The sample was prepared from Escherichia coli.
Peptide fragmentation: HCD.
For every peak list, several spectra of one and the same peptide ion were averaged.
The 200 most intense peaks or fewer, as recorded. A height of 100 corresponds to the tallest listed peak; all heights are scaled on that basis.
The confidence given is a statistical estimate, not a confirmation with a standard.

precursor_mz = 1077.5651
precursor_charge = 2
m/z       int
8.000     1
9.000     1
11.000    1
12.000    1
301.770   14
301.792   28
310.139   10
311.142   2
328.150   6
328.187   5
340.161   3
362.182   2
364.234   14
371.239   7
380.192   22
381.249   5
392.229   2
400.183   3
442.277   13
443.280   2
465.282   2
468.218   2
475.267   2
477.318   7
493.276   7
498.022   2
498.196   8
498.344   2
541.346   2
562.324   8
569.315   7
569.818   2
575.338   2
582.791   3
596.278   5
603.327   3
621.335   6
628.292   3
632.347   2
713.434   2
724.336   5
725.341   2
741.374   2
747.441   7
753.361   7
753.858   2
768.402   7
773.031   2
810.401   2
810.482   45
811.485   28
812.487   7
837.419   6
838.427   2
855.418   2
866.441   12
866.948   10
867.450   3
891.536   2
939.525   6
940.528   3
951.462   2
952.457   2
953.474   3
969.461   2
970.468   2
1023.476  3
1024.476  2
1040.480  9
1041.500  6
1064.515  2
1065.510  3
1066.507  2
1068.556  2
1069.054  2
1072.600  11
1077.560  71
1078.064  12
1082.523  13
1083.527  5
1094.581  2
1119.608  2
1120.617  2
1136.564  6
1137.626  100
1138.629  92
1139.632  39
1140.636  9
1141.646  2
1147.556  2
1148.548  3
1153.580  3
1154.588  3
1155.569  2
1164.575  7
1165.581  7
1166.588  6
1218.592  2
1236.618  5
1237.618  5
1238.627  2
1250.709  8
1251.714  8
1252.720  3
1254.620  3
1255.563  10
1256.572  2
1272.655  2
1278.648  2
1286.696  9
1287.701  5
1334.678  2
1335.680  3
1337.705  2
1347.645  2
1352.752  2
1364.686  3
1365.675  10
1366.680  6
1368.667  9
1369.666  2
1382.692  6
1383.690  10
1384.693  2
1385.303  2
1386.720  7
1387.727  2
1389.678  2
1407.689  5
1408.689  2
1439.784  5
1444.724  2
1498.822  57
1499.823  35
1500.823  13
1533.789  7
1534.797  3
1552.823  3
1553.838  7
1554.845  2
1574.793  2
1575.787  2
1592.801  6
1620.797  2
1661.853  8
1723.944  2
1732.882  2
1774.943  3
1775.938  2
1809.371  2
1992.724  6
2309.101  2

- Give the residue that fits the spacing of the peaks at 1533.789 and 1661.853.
  Gap 128.064: glutamine (Q), residue mass 128.059.

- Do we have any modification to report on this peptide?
  The answer is no.

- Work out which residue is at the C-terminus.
  Tyrosine (Y).

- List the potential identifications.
  1) EHLIQFGGAEPVEGKPIAVY - high, 98%

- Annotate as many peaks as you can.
  precursor^2 1077.560 | b3 380.192 | int HLI 364.234 | b10 1082.523 | precursor^2 M+1 1078.064 | y10 1072.600 | y5 562.324 | y16 1661.853 | y15 1533.789 | b4 493.276 | y14 1386.720 | y7 747.441 | b6 768.402 | b5 621.335 | b15 1592.801 | b13 1407.689 | int PIAV 381.249 | b10 M+1 1083.527 | b14-NH3^2 724.336 | y15 M+1 1534.797 | y17 1774.943 | b10-NH3 1065.510 | b9 953.474 | b5-H2O 603.327 | b12 1278.648 | b15-NH3 1575.787 | y14 M+1 1387.727 | precursor-H2O^2 1068.556 | b10-H2O 1064.515 | b13 M+1 1408.689 | b10-NH3 M+1 1066.507 | a4 465.282 | b13-H2O 1389.678 | b3-H2O 362.182 | b15-H2O 1574.793 | precursor-H2O^2 M+1 1069.054 | y17 M+1 1775.938 | b4-H2O 475.267

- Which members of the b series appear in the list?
  b3, b4, b5, b6, b9, b10, b12, b13 and b15.